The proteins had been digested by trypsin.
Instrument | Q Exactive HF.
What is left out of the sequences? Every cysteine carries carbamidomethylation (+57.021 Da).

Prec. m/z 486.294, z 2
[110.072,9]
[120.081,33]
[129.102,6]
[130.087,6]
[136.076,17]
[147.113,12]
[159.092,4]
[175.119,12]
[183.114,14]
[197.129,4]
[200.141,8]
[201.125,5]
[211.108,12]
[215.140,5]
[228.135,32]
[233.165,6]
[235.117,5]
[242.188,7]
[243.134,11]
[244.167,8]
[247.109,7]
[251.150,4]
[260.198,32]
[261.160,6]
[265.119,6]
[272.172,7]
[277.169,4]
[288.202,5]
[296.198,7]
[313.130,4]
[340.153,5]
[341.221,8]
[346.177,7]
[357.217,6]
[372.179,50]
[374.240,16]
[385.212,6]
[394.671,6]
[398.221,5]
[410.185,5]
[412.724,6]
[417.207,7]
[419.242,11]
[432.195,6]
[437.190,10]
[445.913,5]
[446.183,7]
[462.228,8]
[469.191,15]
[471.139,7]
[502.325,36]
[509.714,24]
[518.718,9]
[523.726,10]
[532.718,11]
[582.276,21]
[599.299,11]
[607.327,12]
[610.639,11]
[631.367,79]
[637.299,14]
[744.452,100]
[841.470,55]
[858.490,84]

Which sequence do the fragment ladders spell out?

The 2+ precursor at m/z 486.294 corresponds to a neutral mass of 970.573 Da.

y fragments, read from the C-terminus, starting with one water and one proton (19.018):
y1 147.113: +128.095 = K
y2 260.198: +113.085 = L/I
y4 502.325: +242.127 = possibly E + L/I, or K + N
y5 631.367: +129.042 = E
y6 744.452: +113.085 = L/I
y7 858.490: +114.038 = N
The last y ion falls 113.09 short of MH+, which corresponds to L/I

Series: b; read from: N-terminus; start: a proton (1.007):
b2 228.135: +227.128 = possibly A + R, or L/I + N, or Q + V
b3 341.221: +113.086 = L/I
b5 599.299: +258.078 = a gap consistent with E + E
MH+ - H2O - last b ion: 354.27 = a gap (residues unknown)

Across the two ladders, b 599.299 to the complement of y 502.325: 129.04 = E
Across the two ladders, b 599.299 to the complement of y 260.198: 113.09 = L/I

The peptide comes out as LNIEELLK, calculated mass 970.570 Da. The ladders do not distinguish L from I.

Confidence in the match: 99%
Assigned peaks: {"y1": 147.113, "y2": 260.198, "y4": 502.325, "y5": 631.367, "y6": 744.452, "y7": 858.490, "b2": 228.135, "b3": 341.221, "b5": 599.299, "y1-18": 129.102, "y1-17": 130.087, "y2-18": 242.188, "y7-17": 841.470, "b2-17": 211.108, "b5-17": 582.276, "a2": 200.141, "int(IE-28)": 215.140, "int(IE)": 243.134, "int(IEE)": 372.179}